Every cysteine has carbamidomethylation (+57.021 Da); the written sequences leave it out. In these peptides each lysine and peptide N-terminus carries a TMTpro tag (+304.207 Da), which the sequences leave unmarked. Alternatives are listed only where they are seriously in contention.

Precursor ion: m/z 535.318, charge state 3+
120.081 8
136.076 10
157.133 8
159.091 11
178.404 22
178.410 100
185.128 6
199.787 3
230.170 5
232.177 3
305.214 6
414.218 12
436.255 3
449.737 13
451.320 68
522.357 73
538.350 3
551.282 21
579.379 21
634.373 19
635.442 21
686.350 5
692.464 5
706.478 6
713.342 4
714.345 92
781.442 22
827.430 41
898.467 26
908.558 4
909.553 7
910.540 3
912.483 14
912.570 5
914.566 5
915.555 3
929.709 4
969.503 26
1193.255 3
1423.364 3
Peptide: MDYLAALAK, confident
Mods: only the fixed ones
Chemical formula: C61[13C]14H124N12[15N]4O19S
Monoisotopic mass: 1602.9300 Da
Matched intensity: 58%
Backbone bonds with an ion: 8 of 8
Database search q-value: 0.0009
Organism: Homo sapiens
What each peak is:
immonium Y 136.076
internal LA-CO 157.133
internal LA 185.128
whole tag 305.214
b1 436.255
y1 451.320
y2 522.357
b2 551.282
y3 635.442
a3 686.350
y4 706.478
b3 714.345
b4 827.430
b5 898.467
b6 969.503

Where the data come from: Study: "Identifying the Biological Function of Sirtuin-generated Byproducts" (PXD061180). Sample origin: Homo sapiens. Recorded for this sample: strain: HCT116; material: cell lysate; extract: soluble fraction after 48-58 °C heat gradient; multiplexed treatments: water control, O-acetyl-ADP-ribose, ADP-ribose, nicotinamide, NAD, AMP (1 mM each). The enzyme used for digestion was trypsin. The instrument in this experiment was Orbitrap Fusion Lumos; ions were fragmented by HCD.